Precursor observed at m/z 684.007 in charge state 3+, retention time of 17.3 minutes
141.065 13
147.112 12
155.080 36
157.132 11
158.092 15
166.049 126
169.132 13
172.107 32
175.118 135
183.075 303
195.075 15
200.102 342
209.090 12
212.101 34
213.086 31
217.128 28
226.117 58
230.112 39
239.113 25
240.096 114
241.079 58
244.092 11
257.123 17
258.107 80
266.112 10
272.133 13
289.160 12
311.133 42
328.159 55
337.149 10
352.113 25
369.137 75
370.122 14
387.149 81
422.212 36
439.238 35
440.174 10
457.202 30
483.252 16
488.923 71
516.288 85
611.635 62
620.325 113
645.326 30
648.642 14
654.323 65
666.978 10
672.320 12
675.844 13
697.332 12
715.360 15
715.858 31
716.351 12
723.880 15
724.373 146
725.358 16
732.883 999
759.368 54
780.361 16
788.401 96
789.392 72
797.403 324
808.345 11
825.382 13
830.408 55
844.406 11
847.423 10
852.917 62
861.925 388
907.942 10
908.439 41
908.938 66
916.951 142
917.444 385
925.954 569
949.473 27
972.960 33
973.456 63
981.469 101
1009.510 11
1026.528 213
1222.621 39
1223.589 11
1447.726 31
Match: AQQEEPQGRPVANENLNR - high, 99%
PTMs: none; Calculated mass: 2048.9988 Da; Share of listed intensity explained: 81%; Cleavages seen: 12 of 17; Residues the ladder does not order: A1-Q2, P6-Q7, G8-R9, P10-V11, N15-L16
Fragment annotation: 158.092 -> y1-NH3, 172.107 -> a2, 175.118 -> y1, 183.075 -> b2-NH3, 200.102 -> b2, 226.117 -> PQ internal, 230.112 -> QE-CO internal, 240.096 -> QE-H2O internal, 244.092 -> NE internal, 257.123 -> QQ internal, 258.107 -> QE internal, 272.133 -> y2-NH3, 289.160 -> y2, 311.133 -> b3-NH3, 328.159 -> b3, 369.137 -> QEE-H2O internal, 387.149 -> QEE internal, 439.238 -> PQGR internal, 440.174 -> b4-NH3, 457.202 -> b4, 516.288 -> y4, 620.325 -> y11^2, 645.326 -> y5, 675.844 -> y12-NH3^2, 723.880 -> y13-H2O^2, 724.373 -> y13-NH3^2, 732.883 -> y13^2, 759.368 -> y6, 788.401 -> y14-H2O^2, 797.403 -> y14^2, 830.408 -> y7, 852.917 -> y15-H2O^2, 861.925 -> y15^2, 916.951 -> y16-H2O^2, 917.444 -> y16-NH3^2, 925.954 -> y16^2, 981.469 -> y17-NH3^2, 1009.510 -> y9-NH3, 1026.528 -> y9, 1222.621 -> y11-NH3, 1447.726 -> y13-NH3

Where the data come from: Sample organism: Phaeodactylum tricornutum. The sample: material: cells. Enzymatic digestion was performed using trypsin. Mass spectrometer used: Q Exactive Plus.